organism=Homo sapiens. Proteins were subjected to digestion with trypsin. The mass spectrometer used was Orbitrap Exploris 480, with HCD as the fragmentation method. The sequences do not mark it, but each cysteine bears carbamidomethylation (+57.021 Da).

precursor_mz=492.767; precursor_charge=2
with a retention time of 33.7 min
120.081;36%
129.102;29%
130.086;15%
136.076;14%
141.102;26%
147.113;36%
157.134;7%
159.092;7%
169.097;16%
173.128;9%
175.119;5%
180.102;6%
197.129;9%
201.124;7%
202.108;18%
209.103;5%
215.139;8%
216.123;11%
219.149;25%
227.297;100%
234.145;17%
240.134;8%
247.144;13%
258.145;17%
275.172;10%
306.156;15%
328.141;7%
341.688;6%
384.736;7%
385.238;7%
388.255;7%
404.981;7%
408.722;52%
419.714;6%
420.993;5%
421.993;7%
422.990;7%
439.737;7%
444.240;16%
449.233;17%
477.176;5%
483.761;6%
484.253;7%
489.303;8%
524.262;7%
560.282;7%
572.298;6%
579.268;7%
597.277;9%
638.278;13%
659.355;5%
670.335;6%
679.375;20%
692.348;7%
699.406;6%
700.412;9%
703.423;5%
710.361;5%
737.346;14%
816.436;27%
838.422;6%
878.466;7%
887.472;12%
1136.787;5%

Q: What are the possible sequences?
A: (pyro)-QKGHYLAGK [98%]

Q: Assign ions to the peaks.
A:
ion	m/z
y1	147.113
y3	275.172
y4	388.255
b2	240.134
b5	597.277
b6	710.361
b8	838.422
b8++	419.714
y1-H2O	129.102
y1-NH3	130.086
y3-NH3	258.145
b5-H2O	579.268
b6-H2O	692.348
prec-H2O++	483.761
prec-NH3++	484.253
imm Y	136.076

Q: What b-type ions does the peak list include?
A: b2, b5, b6 and b8.

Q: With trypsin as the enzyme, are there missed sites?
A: The peptide has 1, after K2.